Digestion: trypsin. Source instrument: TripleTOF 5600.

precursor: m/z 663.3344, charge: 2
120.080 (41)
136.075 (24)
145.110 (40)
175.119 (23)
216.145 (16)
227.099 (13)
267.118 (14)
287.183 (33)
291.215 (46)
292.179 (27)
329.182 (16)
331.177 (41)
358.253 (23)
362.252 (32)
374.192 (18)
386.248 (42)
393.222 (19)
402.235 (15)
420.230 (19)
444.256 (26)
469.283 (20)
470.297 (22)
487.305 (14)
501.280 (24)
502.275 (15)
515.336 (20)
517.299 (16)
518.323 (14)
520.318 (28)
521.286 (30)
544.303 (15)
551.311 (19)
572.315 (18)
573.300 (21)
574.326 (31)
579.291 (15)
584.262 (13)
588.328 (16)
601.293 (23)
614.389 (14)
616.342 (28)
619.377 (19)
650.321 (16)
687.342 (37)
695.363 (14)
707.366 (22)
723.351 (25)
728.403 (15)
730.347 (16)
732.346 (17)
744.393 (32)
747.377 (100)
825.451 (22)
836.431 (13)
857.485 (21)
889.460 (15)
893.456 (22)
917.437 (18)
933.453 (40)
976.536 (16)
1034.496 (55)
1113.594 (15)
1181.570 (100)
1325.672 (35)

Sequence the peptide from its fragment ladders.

From precursor m/z 663.3344 and charge 2+, the neutral mass comes to 1324.654 Da.

y ladder from the C-terminus, baseline water + proton = 19.018:
y1 175.119: +156.101 = R
y 521.286: +346.167 = a gap, not read here
y 650.321: +129.035 = E
y 747.377: +97.056 = P
y 933.453: +186.076 = W
y 1034.496: +101.043 = T
Final y -> MH+: 291.17 = F with the terminal +144.10

Take a proton (1.007) as the start and read the b series from the N-terminus:
b1 292.179: +291.172 = F with the terminal +144.10
b2 393.222: +101.043 = T

So far the sequence reads [+144.1021]-FTWPE[346.167]R, with masses in place of the unread parts.

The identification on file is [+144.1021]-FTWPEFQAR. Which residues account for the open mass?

FQA weighs 346.164, for the gap of 346.167.
Its calculated mass is 1324.669 Da, and the precursor gives 1324.654.

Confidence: high
Explained peaks: 175.119 y1, 521.286 y4, 650.321 y5, 747.377 y6, 374.192 y6 2+, 933.453 y7, 1034.496 y8, 292.179 b1, 393.222 b2, 730.347 y6-NH3, 551.311 a3, 1325.672 parent, 120.080 imm F, 145.110 intact tag